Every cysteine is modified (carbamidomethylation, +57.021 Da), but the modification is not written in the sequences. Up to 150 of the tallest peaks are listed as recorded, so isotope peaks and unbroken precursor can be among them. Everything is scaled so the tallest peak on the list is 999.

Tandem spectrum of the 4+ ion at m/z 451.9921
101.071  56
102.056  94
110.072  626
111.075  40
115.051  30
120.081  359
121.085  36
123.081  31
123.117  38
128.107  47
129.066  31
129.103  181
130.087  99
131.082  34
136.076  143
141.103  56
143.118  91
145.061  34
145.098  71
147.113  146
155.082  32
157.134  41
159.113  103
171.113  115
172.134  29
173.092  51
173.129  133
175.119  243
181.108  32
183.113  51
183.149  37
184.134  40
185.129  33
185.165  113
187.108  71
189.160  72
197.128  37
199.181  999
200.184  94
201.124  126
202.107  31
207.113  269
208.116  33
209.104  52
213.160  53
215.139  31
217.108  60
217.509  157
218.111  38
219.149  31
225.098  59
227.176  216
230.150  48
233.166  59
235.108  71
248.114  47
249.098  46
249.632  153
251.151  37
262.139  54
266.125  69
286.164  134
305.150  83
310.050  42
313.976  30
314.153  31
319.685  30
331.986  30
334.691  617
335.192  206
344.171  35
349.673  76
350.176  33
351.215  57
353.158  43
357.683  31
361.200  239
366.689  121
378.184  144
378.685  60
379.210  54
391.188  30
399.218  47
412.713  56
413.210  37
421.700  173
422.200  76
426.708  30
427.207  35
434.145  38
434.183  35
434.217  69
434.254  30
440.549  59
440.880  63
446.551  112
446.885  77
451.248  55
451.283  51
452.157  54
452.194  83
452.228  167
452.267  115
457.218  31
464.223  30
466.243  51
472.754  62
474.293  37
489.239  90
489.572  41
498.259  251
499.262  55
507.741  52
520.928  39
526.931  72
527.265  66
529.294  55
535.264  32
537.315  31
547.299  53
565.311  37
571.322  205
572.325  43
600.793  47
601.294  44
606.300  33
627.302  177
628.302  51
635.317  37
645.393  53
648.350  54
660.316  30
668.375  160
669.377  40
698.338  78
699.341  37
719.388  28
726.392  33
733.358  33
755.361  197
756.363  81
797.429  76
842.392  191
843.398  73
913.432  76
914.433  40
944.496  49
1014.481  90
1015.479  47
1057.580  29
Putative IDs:
#1 LILGAHSVTASGAEHWR 0.99
Monoisotopic mass: 1803.9380 Da
Precursor error: +0.7 ppm
Intensity explained: 52%
Bonds covered: 13 of 16
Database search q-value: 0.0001
Protein: Synaptotagmin-11 (SYT11, Q9BT88)
Protein's organism: Homo sapiens
Neutral mass: 1803.939 Da
Peaks accounted for: y1 at 175.119, y2 at 361.200, y3 at 498.259, y3++ at 249.632, y4 at 627.302, y4++ at 314.153, y5 at 698.338, y5++ at 349.673, y6 at 755.361, y6++ at 378.184, y7 at 842.392, y7++ at 421.700, y8 at 913.432, y8++ at 457.218, y8+++ at 305.150, y9 at 1014.481, y9++ at 507.741, y11++ at 600.793, y12+++ at 446.551, y14++ at 733.358, y14+++ at 489.239, y15+++ at 526.931, b2 at 227.176, y2-NH3 at 344.171, y12-H2O++ at 660.316, a2 at 199.181, int(GA-CO) at 101.071, int(GA) at 129.066, int(LG-CO) at 143.118, int(SG) at 145.061, int(TA-CO) at 145.098, int(TA-H2O) at 155.082, int(SV-CO) at 159.113, int(LG) at 171.113, int(TA) at 173.092, int(VT-CO) at 173.129, int(AH-CO) at 181.108, int(VT-H2O) at 183.113, int(SV) at 187.108, int(VT) at 201.124, int(AH) at 209.104, int(HS) at 225.098, int(GAH) at 266.125, int(GAHS) at 353.158, int(LGAH) at 379.210, Imm-E at 102.056, Imm-H at 110.072, Imm-H isotope at 111.075, a2 isotope at 200.184, y5++ isotope at 350.176, y6++ isotope at 378.685, y7++ isotope at 422.200, y12+++ isotope at 446.885, y14+++ isotope at 489.572, y3 isotope at 499.262, y15+++ isotope at 527.265, y11++ isotope at 601.294, y4 isotope at 628.302, y5 isotope at 699.341, y6 isotope at 756.363, y7 isotope at 843.398, y8 isotope at 914.433, y9 isotope at 1015.479

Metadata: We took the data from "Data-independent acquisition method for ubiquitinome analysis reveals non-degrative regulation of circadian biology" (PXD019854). The origin of the sample is Homo sapiens. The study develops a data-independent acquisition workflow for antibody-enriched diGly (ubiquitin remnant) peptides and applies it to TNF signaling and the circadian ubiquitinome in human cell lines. Experimental condition: strain: U2OS; material: cells; treatment: MG132 (proteasome inhibitor); dose: 10 µM; time: 4 h; medium: DMEM with 10% fetal bovine serum; extract: diGly (K-ε-GG) antibody enrichment; fraction: pool P2. Proteins were subjected to digestion with trypsin. Fragmentation: HCD; instrument: Q Exactive.